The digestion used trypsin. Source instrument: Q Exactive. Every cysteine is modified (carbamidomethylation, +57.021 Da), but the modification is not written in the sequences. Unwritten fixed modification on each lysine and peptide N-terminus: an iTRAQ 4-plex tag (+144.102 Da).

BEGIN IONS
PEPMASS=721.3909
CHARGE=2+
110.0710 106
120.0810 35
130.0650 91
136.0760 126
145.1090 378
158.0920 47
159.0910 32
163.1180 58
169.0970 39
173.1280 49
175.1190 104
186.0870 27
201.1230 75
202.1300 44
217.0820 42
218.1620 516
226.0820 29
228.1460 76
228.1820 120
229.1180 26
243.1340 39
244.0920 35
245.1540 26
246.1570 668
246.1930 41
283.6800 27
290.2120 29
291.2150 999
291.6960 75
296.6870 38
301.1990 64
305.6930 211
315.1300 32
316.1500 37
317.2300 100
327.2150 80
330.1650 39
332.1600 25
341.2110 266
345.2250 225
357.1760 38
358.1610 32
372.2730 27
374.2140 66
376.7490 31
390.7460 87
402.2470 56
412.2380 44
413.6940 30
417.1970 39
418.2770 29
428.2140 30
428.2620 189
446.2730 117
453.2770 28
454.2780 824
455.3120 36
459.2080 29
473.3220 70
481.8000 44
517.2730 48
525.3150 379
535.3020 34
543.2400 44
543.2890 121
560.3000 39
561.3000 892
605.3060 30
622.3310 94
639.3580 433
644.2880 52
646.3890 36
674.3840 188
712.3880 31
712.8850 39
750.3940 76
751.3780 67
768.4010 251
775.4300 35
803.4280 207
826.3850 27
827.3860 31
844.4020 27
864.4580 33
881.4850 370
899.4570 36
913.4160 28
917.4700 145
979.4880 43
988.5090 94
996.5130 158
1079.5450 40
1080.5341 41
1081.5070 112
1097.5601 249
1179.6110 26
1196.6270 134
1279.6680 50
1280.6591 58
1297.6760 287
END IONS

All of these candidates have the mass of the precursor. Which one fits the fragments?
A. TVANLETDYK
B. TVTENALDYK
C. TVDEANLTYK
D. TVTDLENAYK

Candidate D. Matches among the b and y ions: 7 for A, 9 for B, 7 for C and 17 for D.

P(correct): 0.99
Peak labels:
ion	m/z
immonium Y	136.0760
cleaved tag	145.1090
int NA-CO	158.0920
int VT-CO	173.1280
int NA	186.0870
int VT	201.1230
int TD	217.0820
a1	218.1620
int EN-H2O	226.0820
int DL	229.1180
int LE	243.1340
int EN	244.0920
b1	246.1570
y1	291.2150
int ENA	315.1300
int VTD	316.1500
a2	317.2300
b2-H2O	327.2150
int TDL	330.1650
b2	345.2250
int LEN	357.1760
int DLE	358.1610
a3	418.2770
int LENA	428.2140
b3-H2O	428.2620
b3	446.2730
y2	454.2780
int TDLE	459.2080
y3	525.3150
b4-H2O	543.2890
b4	561.3000
y4-NH3	622.3310
y4	639.3580
a5	646.3890
b5	674.3840
p-H2O^2	712.3880
p-NH3^2	712.8850
y5-H2O	750.3940
y5-NH3	751.3780
y5	768.4010
a6	775.4300
b6	803.4280
y6-NH3	864.4580
y6	881.4850
b7-H2O	899.4570
b7	917.4700
y7-NH3	979.4880
b8	988.5090
y7	996.5130
y8-H2O	1079.5450
y8-NH3	1080.5341
y8	1097.5601
y9-NH3	1179.6110
y9	1196.6270